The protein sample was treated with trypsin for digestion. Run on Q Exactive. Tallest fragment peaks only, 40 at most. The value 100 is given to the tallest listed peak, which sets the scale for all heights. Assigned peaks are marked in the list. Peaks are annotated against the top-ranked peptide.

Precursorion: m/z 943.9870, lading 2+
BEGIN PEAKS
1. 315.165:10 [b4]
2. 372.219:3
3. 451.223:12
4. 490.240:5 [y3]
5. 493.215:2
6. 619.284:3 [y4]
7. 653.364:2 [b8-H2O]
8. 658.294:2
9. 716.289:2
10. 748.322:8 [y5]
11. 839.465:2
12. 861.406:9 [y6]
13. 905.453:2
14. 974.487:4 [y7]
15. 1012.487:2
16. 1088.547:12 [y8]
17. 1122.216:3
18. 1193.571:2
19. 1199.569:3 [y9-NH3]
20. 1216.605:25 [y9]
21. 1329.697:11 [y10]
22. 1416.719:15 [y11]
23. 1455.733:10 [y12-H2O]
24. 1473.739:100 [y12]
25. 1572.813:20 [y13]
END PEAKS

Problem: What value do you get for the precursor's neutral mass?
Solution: Applying (m/z − 1.00728) × 2 yields 1885.959 Da.

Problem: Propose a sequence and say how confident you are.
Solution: ATAAVGSLQNLIEEWER
Posterior probability: 0.99

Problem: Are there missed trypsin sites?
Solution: Count: 0.

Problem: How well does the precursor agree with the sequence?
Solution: Calculated m/z: 943.9840; error: +3.2 ppm.

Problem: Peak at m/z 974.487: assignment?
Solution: m/z 974.487 is due to y7, that is, the last 7 residues (LIEEWER), charge 1+.

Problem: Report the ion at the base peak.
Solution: The ion observed at m/z 1473.739 is y12. It represents the last 12 residues (GSLQNLIEEWER), charge 1+.